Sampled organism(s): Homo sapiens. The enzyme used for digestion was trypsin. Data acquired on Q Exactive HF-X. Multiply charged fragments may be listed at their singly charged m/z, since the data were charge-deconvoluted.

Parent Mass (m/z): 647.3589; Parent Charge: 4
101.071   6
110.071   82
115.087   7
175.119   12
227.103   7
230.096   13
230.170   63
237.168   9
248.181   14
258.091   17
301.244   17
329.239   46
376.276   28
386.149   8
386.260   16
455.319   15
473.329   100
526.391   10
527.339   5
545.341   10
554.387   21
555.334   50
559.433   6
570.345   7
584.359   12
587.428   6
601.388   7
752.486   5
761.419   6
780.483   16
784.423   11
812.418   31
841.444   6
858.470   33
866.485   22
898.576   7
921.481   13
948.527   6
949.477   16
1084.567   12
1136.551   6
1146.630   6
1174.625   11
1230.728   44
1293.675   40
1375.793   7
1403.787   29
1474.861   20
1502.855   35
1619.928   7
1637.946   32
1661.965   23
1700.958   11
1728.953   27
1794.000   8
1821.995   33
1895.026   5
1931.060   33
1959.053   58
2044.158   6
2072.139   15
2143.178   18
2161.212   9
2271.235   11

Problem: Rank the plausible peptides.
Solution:
1) (tmt)-VPEPC(cam)HPK(tmt)VPEPC(cam)QPK(tmt), almost certain, 99%

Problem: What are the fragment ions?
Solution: Imm-Q 101.07, Imm-H 110.07, internal-PE 227.10, internal-PC(cam)-CO 230.10, intact tag 230.17, y2++ 237.17, internal-PC(cam) 258.09, a1 301.24, b1 329.24, y1 376.28, internal-PC(cam)Q 386.15, y2-H2O 455.32, y2 473.33, a3 527.34, internal-PK(tmt)V 554.39, b3 555.33, y3-NH3 584.36, y3 601.39, y4 761.42, internal-PK(tmt)VPE 780.48, a5 784.42, b5 812.42, y5-NH3 841.44, y5 858.47, a6 921.48, internal-PC(cam)HPK(tmt)V 948.53, b6 949.48, y7 1084.57, a8 1375.79, b8 1403.79, a9 1474.86, b9 1502.86, y10-H2O 1619.93, y10 1637.95, a11 1700.96, b11 1728.95